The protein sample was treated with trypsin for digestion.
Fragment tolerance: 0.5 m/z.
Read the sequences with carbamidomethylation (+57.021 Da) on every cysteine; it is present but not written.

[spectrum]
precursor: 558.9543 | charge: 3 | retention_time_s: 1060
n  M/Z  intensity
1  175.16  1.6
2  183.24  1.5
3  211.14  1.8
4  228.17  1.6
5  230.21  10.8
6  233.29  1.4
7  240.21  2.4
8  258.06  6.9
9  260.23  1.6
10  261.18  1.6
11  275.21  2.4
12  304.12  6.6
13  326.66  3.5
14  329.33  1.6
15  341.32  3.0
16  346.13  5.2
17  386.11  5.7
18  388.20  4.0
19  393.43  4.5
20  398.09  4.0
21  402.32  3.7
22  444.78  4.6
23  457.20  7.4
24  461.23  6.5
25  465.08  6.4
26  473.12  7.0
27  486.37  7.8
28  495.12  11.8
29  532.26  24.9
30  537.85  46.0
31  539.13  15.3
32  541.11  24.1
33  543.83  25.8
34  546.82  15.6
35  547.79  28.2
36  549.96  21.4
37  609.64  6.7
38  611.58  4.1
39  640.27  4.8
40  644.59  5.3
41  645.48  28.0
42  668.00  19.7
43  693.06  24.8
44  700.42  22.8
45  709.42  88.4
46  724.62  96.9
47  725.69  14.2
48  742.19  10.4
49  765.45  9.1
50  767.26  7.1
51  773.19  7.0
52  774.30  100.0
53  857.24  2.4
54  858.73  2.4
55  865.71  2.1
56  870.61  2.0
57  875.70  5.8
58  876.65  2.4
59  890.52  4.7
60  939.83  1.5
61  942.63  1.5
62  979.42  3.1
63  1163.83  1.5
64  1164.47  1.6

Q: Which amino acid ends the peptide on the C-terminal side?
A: K, lysine.

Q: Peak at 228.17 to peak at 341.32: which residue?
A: gap=113.15; residue=leucine or isoleucine (L/I); residue mass=113.08

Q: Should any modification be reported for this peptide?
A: Yes, this peptide carries oxidation on M11.

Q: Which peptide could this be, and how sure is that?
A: {"KVLGNPSNEEM(ox)NAKK": "secure"}

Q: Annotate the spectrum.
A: 774.30 -> y14^2+, 724.62 -> y13^2+, 668.00 -> y12^2+, 304.12 -> y5^2+, 346.13 -> y3, 398.09 -> b4, 979.42 -> y8, 341.32 -> b3, 275.21 -> y2, 228.17 -> b2

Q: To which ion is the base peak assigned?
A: You are looking at y14^2+ at m/z 774.30, which corresponds to the last 14 residues (VLGNPSNEEMNAKK), charge 2+.

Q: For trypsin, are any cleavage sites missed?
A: Cleavage did not occur after K1 and K14; the total is 2.